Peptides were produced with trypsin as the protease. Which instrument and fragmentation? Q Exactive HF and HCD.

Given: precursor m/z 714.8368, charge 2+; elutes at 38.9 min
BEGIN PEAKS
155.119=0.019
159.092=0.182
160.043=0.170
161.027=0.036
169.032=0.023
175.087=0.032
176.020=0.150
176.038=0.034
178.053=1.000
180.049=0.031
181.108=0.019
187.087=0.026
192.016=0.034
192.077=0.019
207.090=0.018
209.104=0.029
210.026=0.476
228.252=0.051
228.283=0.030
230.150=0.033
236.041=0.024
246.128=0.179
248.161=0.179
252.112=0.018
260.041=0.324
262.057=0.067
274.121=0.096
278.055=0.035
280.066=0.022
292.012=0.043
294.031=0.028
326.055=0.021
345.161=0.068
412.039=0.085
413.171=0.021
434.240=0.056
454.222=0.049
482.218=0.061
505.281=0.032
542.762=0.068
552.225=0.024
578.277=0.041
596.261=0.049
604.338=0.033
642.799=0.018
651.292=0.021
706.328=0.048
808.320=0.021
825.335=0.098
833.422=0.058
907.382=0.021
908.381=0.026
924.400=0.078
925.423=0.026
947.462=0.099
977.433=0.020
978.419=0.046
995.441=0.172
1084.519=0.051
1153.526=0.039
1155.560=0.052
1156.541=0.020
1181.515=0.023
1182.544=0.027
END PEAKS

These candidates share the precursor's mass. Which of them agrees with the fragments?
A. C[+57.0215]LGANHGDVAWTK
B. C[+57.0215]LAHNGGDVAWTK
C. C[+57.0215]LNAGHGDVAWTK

C[+57.0215]LAHNGGDVAWTK, option B.

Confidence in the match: 99%
Fragment ions:
y2 +TK: 248.161
y3 +W: 434.240
y4 +A: 505.281
y5 +V: 604.338
y8 +GGD: 833.422
y9 +N: 947.462
y10 +H: 1084.519
y10^2: 542.762
y11 +A: 1155.560
y11^2: 578.277
b2 +C[+57.0215]L: 274.121
b3 +A: 345.161
b4 +H: 482.218
b5 +N: 596.261
b8 +GGD: 825.335
b8^2: 413.171
b9 +V: 924.400
b10 +A: 995.441
b11 +W: 1181.515
y2-H2O: 230.150
b8-NH3: 808.320
b9-NH3: 907.382
b10-H2O: 977.433
b10-NH3: 978.419
a2: 246.128
a4: 454.222
a11: 1153.526
parent-NH3^2: 706.328
Imm-W: 159.092